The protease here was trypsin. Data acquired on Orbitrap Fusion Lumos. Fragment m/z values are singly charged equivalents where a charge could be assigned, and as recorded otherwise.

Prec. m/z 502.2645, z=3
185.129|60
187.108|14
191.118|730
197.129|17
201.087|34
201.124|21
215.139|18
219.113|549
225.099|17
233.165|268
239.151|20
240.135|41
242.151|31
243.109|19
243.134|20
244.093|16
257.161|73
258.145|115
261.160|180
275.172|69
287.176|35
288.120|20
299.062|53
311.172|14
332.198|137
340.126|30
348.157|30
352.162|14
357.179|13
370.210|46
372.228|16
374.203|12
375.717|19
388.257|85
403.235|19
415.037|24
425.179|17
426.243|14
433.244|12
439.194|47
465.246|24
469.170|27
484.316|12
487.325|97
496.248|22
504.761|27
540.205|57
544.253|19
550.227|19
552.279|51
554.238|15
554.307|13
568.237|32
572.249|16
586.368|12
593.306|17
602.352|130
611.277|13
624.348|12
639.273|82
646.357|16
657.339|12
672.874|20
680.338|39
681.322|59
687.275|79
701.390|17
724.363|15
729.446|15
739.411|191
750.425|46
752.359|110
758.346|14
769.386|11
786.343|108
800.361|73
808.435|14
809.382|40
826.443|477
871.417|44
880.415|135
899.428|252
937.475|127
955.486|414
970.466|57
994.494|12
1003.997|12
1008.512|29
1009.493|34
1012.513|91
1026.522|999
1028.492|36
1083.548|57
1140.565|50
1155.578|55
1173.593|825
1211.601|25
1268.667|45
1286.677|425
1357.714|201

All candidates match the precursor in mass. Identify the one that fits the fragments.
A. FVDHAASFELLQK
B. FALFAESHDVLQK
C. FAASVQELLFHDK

B
Ion types: b and y; matched: 3 for A, 14 for B and 3 for C.

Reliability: 99%
Ions assigned: 185.129 int. AL, 191.118 a2, 201.087 int. AE, 219.113 b2, 225.099 int. SH, 233.165 int. LF-28, 242.151 int. LQ, 257.161 y2-18, 258.145 y2-17, 261.160 int. LF, 275.172 y2, 288.120 int. AES, 332.198 b3, 340.126 int. SHD, 348.157 int. FAE, 352.162 int. HDV, 370.210 y6^2+, 388.257 y3, 403.235 int. ALFA, 425.179 int. AESH, 439.194 int. SHDV, 465.246 int. HDVL, 469.170 int. ESHD, 487.325 y4, 504.761 y9-18^2+, 602.352 y5, 739.411 y6, 808.435 y7-18, 826.443 y7, 937.475 y8-18, 955.486 y8, 1008.512 y9-18, 1009.493 y9-17, 1026.522 y9, 1155.578 y10-18, 1173.593 y10, 1268.667 y11-18, 1286.677 y11, 1357.714 y12